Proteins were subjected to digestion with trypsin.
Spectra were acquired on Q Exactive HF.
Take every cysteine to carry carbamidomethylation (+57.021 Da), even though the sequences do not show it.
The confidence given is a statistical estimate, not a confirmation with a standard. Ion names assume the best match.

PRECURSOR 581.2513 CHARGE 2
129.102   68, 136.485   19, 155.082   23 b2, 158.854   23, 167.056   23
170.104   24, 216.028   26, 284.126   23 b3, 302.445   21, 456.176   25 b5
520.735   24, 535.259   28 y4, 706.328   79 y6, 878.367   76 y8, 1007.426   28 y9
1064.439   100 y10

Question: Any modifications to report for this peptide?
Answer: The answer is no.

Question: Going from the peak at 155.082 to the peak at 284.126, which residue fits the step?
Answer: A difference of 129.044 is observed; it matches glutamate (E), residue mass 129.043.

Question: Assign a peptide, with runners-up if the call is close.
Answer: PGEGDGNCVTR - confident